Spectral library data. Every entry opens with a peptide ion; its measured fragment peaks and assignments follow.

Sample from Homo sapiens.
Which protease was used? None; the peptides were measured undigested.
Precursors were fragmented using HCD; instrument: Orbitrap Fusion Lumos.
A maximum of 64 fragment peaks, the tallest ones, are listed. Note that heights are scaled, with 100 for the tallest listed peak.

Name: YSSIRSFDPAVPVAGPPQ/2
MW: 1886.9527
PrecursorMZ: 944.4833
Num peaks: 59
120.080 3 immonium F
126.055 2
127.086 4 int(GP-CO)
129.102 2
135.955 2
136.076 4 immonium Y
138.055 2
147.076 3 y1
155.081 9 int(GP)
169.133 6 int(VP-CO)
171.975 1
178.250 4
178.260 54
190.051 4
195.112 3 int(PP)
197.128 3 int(VP)
204.086 2
226.118 4 y2-H2O
244.129 34 y2
252.134 3 int(GPP)
268.165 4 int(PAV)
323.170 3 y3-H2O
324.155 1 y3-NH3
325.186 6 int(PVAG)
341.181 100 y3
353.181 2
397.207 3
398.203 33 y4
422.239 4 int(PVAGP)
460.304 2
469.240 11 y5
519.291 1 int(PVAGPP)
535.324 1 int(PAVPVA)
607.322 2 b5
612.306 2 b11++
627.367 2
647.350 2
648.333 2 y7-NH3
665.361 73 y7
764.431 3 y8
773.387 2
884.457 2
919.231 1
932.508 3
938.451 2
939.427 1 b8-NH3
956.446 84 b8
1096.536 3 a10
1124.536 14 b10
1195.609 41 a11
1223.605 83 b11
1377.693 1
1391.731 12 a13
1419.728 14 b13
1462.771 11 a14
1490.764 30 b14
1519.788 8 a15
1547.786 47 b15
1549.017 1
Reliability: 0.99

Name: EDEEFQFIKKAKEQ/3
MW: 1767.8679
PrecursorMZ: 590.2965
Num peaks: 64
120.081 12 immonium F
129.102 29
130.050 5 y1-NH3
136.076 14
147.076 4 y1
148.060 6
169.133 8
178.257 100
181.060 5
187.108 4
197.128 10
199.071 8
217.082 4 a2
227.066 13 b2-H2O
240.134 4
241.081 6
245.076 6 b2
259.092 4 y2-NH3
276.134 4
330.165 26
356.108 6 b3-H2O
475.252 4 y4
496.300 11 y8++
497.266 4
503.271 3
512.961 4
513.293 4
546.315 6
551.817 8 y9-NH3++
560.329 11 y9++
572.302 4
578.624 4
578.958 4
584.288 8 parent-H2O+++
584.655 4
585.317 4
603.348 6 y5
616.345 4
625.346 4 y10-NH3++
633.862 29 y10++
633.998 5
662.361 5
670.874 12
689.380 7 y11-H2O++
698.386 17 y11++
704.050 4
711.404 4
711.902 9
720.409 17
731.435 6 y6
744.899 5
753.875 27
754.377 31
756.910 6
762.908 14 y12++
776.376 4
776.871 5
811.906 6 b13++
812.408 8 b13++ isotope
820.418 6 y13++
820.929 7
991.590 6 y8
1183.657 4
1311.714 4
Reliability: 0.99

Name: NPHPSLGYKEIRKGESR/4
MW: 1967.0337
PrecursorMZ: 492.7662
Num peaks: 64
129.102 21
136.076 8 immonium Y
166.061 4
178.256 51
178.266 5
184.107 3 a2
195.076 15 b2-NH3
235.118 18
262.150 8 y2
315.108 10
331.151 4 b3-H2O
332.134 3 b3-NH3
349.160 4 b3
368.216 4 y9+++
417.221 4
423.251 15 y7++
435.488 5
435.737 8
439.991 99 y15++++
440.242 100 y15++++ isotope
464.254 19 y16++++
464.505 16 y16++++ isotope
467.000 3
468.004 3
471.760 3
472.011 8
472.261 12
473.255 7
473.502 5
473.750 22
474.000 18
476.016 7
476.267 50
476.518 84
479.268 3 y12+++
483.752 3
484.004 5
484.252 30
484.503 32
485.190 3
485.291 3
487.771 23 y8++
488.011 8
488.263 23 parent-H2O++++
488.511 43 parent-NH3++++
488.759 38 parent-NH3++++ isotope
508.283 4 y13+++
508.616 4 y13+++ isotope
534.964 6
540.633 90 y14+++
551.819 15 y9++
580.316 11
582.338 3
586.319 18 y15+++
586.654 23 y15+++ isotope
589.648 5
633.350 4 y10++
637.372 3
637.875 6
661.861 17 y11++
718.402 8 y12++
761.920 17 y13++
810.446 12 y14++
810.947 15 y14++ isotope
Reliability: 0.99

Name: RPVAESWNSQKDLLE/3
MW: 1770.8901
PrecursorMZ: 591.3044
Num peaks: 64
116.070 3
120.065 3
120.081 8
129.102 23
130.049 6 y1-H2O
130.065 3
136.075 12
148.060 17 y1
159.091 5 immonium W
173.092 3
178.256 100
178.265 14
178.270 3
187.107 2
201.123 5
213.123 5
215.138 2
223.107 4
226.118 1
229.154 3
244.128 4
261.144 6 y2
270.143 3
288.155 4
424.235 4
424.285 11
553.306 5 b5
562.614 2
573.296 3
585.627 4 parent-NH3+++
588.768 1
589.086 2
598.586 1
610.340 2
622.328 2 b6-H2O
631.434 2
633.355 3
640.338 7 b6
648.942 2
651.518 2
652.458 2
690.840 3 b12-H2O++
691.326 5 b12-NH3++
699.840 26 b12++
707.845 3
724.368 2
733.877 2
742.378 3
743.366 8
747.378 2 b13-H2O++
747.869 5 b13-NH3++
756.382 20 b13++
798.428 2 a7
799.429 3
812.929 1 b14++
813.421 4
826.421 4 b7
827.411 1
832.445 2 y7
887.469 4
940.461 4 b8
1027.494 2 b9
1155.552 5 b10
1173.575 2
Reliability: 0.99